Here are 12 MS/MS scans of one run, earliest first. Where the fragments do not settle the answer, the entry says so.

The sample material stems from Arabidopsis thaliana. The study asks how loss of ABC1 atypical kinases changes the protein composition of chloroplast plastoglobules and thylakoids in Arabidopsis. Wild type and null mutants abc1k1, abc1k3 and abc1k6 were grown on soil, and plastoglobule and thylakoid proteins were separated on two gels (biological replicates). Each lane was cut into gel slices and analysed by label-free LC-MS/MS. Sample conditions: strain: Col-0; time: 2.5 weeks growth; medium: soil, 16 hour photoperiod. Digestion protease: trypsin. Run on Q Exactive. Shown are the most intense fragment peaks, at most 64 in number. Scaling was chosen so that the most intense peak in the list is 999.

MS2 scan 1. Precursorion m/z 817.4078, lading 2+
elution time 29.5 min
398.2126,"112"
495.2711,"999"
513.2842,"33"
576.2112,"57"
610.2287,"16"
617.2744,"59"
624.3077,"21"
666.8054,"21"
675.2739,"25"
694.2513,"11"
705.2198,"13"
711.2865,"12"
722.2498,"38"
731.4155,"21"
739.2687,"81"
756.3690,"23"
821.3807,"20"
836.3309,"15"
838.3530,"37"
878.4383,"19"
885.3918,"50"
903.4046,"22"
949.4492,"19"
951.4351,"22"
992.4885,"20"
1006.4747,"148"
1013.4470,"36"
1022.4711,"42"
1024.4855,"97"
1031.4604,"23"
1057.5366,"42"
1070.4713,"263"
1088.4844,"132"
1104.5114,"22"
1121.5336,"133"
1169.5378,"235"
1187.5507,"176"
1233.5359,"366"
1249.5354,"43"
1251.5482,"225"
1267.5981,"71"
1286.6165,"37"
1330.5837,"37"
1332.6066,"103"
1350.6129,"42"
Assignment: VALVYGQM(ox)NEPP(ox)GAR
Estimated confidence: 70%
Not ruled out: none
Measured neutral mass: 1632.801 Da
Marked peaks: {"513.2842": "y5+", "617.2744": "y11-H2O++", "624.3077": "y6-H2O+", "666.8054": "y12-H2O++", "731.4155": "b7+", "756.3690": "y7+", "878.4383": "b8+", "885.3918": "y8-H2O+", "903.4046": "y8+", "992.4885": "b9+", "1013.4470": "y9-H2O+", "1024.4855": "y10-CH4SO+", "1031.4604": "y9+", "1057.5366": "b10-CH4SO+", "1070.4713": "y10-H2O+", "1088.4844": "y10+", "1104.5114": "b10-NH3+", "1121.5336": "b10+", "1187.5507": "y11-CH4SO+", "1233.5359": "y11-H2O+", "1251.5482": "y11+", "1286.6165": "y12-CH4SO+", "1332.6066": "y12-H2O+", "1350.6129": "y12+"}

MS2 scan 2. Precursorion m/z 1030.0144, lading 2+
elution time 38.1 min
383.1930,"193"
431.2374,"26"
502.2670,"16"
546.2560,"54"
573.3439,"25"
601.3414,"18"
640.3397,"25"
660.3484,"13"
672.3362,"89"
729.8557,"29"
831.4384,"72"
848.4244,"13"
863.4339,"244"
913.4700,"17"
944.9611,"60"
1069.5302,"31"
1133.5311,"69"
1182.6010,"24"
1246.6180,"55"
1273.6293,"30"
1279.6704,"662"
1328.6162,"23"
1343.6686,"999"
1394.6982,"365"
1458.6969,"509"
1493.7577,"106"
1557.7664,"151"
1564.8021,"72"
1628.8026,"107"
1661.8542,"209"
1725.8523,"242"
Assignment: GIYPAVDPLD(-h2o)STSTM(ox)LQPR
Estimated confidence: 40%
Not ruled out: GIYPAVDPLDS(-h2o)TSTM(ox)LQPR (15%); GIYPAVDPLDST(-h2o)STM(ox)LQPR (15%); GIYPAVDPLDSTS(-h2o)TM(ox)LQPR (5%)
These differ only in where the modification sits.
Measured neutral mass: 2058.014 Da
Marked peaks under the best match: {"383.1930": "int(PAVD)", "431.2374": "b4+", "502.2670": "b5+", "573.3439": "a6+", "601.3414": "b6+", "640.3397": "y12-CH4SO++", "660.3484": "y5+", "672.3362": "y12++", "729.8557": "y13++", "848.4244": "y7+", "863.4339": "y16++", "944.9611": "y17++", "1069.5302": "y10-CH4SO+", "1133.5311": "y10+", "1246.6180": "y11+", "1279.6704": "y12-CH4SO+", "1343.6686": "y12+", "1394.6982": "y13-CH4SO+", "1458.6969": "y13+", "1493.7577": "y14-CH4SO+", "1557.7664": "y14+", "1564.8021": "y15-CH4SO+", "1628.8026": "y15+", "1661.8542": "y16-CH4SO+", "1725.8523": "y16+"}

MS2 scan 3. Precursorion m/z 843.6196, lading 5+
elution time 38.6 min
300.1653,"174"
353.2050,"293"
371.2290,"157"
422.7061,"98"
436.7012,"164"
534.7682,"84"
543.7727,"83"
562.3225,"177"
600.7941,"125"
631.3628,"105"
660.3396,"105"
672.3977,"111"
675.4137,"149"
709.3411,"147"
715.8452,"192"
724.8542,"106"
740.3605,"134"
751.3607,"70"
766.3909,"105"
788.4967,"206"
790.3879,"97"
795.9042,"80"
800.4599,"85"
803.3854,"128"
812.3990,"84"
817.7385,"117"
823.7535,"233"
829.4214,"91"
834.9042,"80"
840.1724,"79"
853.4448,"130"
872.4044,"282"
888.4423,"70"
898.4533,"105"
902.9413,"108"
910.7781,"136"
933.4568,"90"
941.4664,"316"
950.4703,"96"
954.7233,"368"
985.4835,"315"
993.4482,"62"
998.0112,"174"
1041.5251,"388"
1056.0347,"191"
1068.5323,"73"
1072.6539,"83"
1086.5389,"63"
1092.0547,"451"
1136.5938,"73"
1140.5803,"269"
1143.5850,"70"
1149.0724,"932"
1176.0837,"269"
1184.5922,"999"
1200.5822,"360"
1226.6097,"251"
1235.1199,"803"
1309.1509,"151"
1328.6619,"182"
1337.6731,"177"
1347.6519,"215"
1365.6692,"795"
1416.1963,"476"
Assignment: ELGVPIVM(ox)HDYLTGGFTANTSLSHYC(triox)RDNGLLLHIHR
Estimated confidence: 30%
Not ruled out: none
Measured neutral mass: 4213.062 Da
Marked peaks: {"562.3225": "y4+", "672.3977": "y11++", "675.4137": "y5+", "709.3411": "int(PIVM(ox)HD)", "766.3909": "y19+++", "788.4967": "y6+", "823.7535": "y21+++", "829.4214": "y13++", "910.7781": "y24+++", "941.4664": "y15++", "950.4703": "b18-H2O++", "998.0112": "y16++", "1041.5251": "y17++", "1072.6539": "y9+", "1092.0547": "y18++", "1149.0724": "y19++", "1176.0837": "y20-NH3++", "1184.5922": "y20++", "1226.6097": "y21-NH3++", "1235.1199": "y21++", "1328.6619": "y23-NH3++", "1365.6692": "y24++", "1416.1963": "y25++"}

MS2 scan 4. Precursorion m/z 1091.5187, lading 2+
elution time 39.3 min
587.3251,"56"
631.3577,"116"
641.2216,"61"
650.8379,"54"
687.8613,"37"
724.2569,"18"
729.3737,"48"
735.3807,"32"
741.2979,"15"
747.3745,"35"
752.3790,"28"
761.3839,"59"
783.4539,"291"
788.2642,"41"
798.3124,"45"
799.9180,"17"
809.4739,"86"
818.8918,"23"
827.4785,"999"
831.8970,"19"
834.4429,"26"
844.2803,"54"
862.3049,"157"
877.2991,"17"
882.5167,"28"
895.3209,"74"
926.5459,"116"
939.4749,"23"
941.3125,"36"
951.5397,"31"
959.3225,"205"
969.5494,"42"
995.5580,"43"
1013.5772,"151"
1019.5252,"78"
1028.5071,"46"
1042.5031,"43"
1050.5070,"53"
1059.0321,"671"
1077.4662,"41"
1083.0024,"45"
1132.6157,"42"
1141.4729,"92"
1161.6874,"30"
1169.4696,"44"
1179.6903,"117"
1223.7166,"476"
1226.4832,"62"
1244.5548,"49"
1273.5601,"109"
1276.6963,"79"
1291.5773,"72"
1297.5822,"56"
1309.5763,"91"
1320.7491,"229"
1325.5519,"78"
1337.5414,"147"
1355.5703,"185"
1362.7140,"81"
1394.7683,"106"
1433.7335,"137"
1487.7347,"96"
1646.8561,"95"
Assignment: GMDVVDM(ox)GNPLSVPVGGATLGR plus an aluminium ion in place of three protons (+23.958 Da), site not determined
Estimated confidence: 40%
Not ruled out: none
Measured neutral mass: 2181.023 Da
Marked peaks: {"631.3577": "y7+", "641.2216": "b6+", "724.2569": "b7-CH4SO+", "788.2642": "b7+", "809.4739": "y9-H2O+", "827.4785": "y9+", "895.3209": "b9-CH4SO+", "926.5459": "y10+", "941.3125": "b9-H2O+", "959.3225": "b9+", "995.5580": "y11-H2O+", "1013.5772": "y11+", "1083.0024": "p-NH3++", "1141.4729": "a11+", "1169.4696": "b11+", "1223.7166": "y13+", "1320.7491": "y14-NH3+", "1337.5414": "b13-H2O+", "1355.5703": "b13+", "1394.7683": "y15+"}

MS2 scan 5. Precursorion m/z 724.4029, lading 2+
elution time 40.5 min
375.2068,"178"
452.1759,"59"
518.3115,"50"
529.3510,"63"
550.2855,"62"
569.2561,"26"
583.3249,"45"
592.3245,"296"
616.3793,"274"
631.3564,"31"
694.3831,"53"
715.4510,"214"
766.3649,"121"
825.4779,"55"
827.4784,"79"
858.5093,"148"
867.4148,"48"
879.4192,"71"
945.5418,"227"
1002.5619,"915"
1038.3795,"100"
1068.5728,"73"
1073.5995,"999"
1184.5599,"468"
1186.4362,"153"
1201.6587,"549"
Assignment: FVQAGSE(me)VSALLGR
Estimated confidence: 90%
Not ruled out: none
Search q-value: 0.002; Measured neutral mass: 1446.791 Da
Marked peaks: {"375.2068": "b3+", "529.3510": "y5+", "592.3245": "y12-H2O++", "616.3793": "y6+", "715.4510": "y7+", "858.5093": "y8+", "945.5418": "y9+", "1002.5619": "y10+", "1073.5995": "y11+", "1201.6587": "y12+"}

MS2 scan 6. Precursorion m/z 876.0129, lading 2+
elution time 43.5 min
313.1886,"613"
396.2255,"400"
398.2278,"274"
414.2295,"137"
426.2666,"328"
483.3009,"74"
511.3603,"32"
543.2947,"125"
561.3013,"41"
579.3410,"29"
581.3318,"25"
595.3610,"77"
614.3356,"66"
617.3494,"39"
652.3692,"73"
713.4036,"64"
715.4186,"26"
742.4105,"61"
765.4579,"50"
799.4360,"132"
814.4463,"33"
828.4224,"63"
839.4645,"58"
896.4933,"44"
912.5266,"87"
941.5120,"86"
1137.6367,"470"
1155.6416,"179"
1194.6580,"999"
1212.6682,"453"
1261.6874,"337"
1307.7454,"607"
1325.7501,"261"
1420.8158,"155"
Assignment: IAQIIGPVLDVAFPP(ox)GK
Estimated confidence: 30%
Not ruled out: none
Measured neutral mass: 1750.011 Da
Marked peaks: {"313.1886": "b3+", "396.2255": "y4-H2O+", "414.2295": "y4+", "426.2666": "b4+", "561.3013": "y5+", "579.3410": "b6-NH3+", "828.4224": "y8-H2O+", "941.5120": "y9-H2O+", "1137.6367": "y11-H2O+", "1155.6416": "y11+", "1194.6580": "y12-H2O+", "1212.6682": "y12+", "1307.7454": "y13-H2O+", "1325.7501": "y13+", "1420.8158": "y14-H2O+"}

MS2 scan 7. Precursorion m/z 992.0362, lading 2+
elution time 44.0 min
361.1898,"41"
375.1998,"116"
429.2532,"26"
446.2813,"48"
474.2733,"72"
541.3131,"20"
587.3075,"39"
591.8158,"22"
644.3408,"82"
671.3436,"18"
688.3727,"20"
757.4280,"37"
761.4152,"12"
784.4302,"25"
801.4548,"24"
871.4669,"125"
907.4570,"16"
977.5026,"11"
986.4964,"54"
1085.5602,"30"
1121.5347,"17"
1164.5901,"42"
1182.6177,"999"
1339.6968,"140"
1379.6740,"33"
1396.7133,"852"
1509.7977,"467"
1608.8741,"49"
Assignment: IFNVLGE(me)PIDNLGPVDTR
Estimated confidence: 85%
Not ruled out: none
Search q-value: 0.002; Measured neutral mass: 1982.058 Da
Marked peaks: {"361.1898": "int(FNV)", "375.1998": "b3+", "446.2813": "a4+", "474.2733": "b4+", "587.3075": "y5+", "644.3408": "y6+", "757.4280": "y7+", "871.4669": "y8+", "986.4964": "y9+", "1339.6968": "y12+", "1379.6740": "y13-NH3+", "1396.7133": "y13+", "1509.7977": "y14+", "1608.8741": "y15+"}

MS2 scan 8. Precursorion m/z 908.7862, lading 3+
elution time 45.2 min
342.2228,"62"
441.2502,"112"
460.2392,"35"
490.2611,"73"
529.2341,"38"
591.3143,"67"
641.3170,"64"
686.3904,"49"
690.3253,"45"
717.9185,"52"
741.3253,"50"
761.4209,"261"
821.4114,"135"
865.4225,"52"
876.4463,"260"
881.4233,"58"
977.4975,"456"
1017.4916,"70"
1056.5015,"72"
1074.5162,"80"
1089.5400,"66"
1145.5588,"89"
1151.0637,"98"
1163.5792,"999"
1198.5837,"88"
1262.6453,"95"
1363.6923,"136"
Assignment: AGAAVAAESSTGTWTTVWTDGLTSLDR
Estimated confidence: 90%
Not ruled out: none
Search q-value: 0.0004; Measured neutral mass: 2723.337 Da
Marked peaks: {"441.2502": "b6+", "490.2611": "y4+", "591.3143": "y5+", "686.3904": "y6-H2O+", "761.4209": "y7+", "876.4463": "y8+", "977.4975": "y9+", "1056.5015": "b13-H2O+", "1074.5162": "b13+", "1145.5588": "y10-H2O+", "1163.5792": "y10+", "1262.6453": "y11+", "1363.6923": "y12+"}

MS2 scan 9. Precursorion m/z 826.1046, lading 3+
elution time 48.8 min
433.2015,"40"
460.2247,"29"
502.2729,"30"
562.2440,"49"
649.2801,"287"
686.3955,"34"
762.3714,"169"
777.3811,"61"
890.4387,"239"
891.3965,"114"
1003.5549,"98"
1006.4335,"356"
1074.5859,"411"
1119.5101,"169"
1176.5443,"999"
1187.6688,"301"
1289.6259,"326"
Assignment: YKELQDIIAILGLDELSEE(me)DR
Estimated confidence: 35%
Not ruled out: YKELQDIIAILGLDELSEED(me)R (25%); YKELQDIIAILGLDELSE(me)EDR (25%)
These differ only in where the modification sits.
Measured neutral mass: 2475.292 Da
Marked peaks under the best match: {"433.2015": "y3+", "502.2729": "b8++", "562.2440": "y4+", "649.2801": "y5+", "762.3714": "y6+", "777.3811": "b6+", "891.3965": "y7+", "1003.5549": "b8+", "1006.4335": "y8+", "1074.5859": "b9+", "1119.5101": "y9+", "1176.5443": "y10+", "1187.6688": "b10+", "1289.6259": "y11+"}

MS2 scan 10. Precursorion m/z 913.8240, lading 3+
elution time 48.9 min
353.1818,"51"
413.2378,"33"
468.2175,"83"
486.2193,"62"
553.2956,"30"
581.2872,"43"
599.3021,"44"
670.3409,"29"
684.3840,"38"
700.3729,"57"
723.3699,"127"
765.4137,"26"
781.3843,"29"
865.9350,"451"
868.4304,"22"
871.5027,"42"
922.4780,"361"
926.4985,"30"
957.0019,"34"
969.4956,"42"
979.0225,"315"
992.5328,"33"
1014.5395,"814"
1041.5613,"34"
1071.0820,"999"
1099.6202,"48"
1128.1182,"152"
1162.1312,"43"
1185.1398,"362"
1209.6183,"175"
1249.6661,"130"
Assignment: ELQDIIAILGLDELS(fo)EEDRLTVAR
Estimated confidence: 25%
Not ruled out: ELQDIIAILGLDELSEEDRLT(fo)VAR (10%)
These differ only in where the modification sits.
Measured neutral mass: 2738.450 Da
Marked peaks under the best match: {"353.1818": "b3-H2O+", "486.2193": "b4+", "599.3021": "b5+", "723.3699": "y12++", "765.4137": "b7-H2O+", "865.9350": "y15++", "922.4780": "y16++", "979.0225": "y17++", "1014.5395": "y18++", "1071.0820": "y19++", "1185.1398": "y21++"}

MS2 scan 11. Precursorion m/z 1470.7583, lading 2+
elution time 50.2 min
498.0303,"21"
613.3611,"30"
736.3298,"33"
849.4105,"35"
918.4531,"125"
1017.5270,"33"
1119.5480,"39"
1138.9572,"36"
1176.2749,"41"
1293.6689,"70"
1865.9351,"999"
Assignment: LILSGEFDSLPEQAFYLVGNIDEATAK
Estimated confidence: 60%
Not ruled out: none
Measured neutral mass: 2939.502 Da
Marked peaks: {"613.3611": "b6+", "736.3298": "int(PEQAFY)", "918.4531": "y9+", "1017.5270": "y10+", "1293.6689": "y12+", "1865.9351": "y17+"}

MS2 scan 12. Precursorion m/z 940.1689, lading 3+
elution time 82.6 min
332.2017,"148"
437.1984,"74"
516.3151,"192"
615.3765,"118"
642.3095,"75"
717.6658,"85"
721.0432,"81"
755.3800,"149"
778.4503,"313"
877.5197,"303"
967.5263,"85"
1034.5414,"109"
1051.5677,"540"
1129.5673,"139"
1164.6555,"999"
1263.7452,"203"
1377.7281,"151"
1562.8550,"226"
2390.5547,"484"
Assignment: TAVATDTILNQQGQNVIC(pam)VYVAIGQK
Estimated confidence: 40%
Not ruled out: none
Measured neutral mass: 2817.485 Da
Marked peaks: {"516.3151": "y5+", "615.3765": "y6+", "642.3095": "b7-H2O+", "778.4503": "y7+", "877.5197": "y8+", "1034.5414": "y9-NH3+", "1051.5677": "y9+", "1164.6555": "y10+", "1263.7452": "y11+", "1562.8550": "y14+"}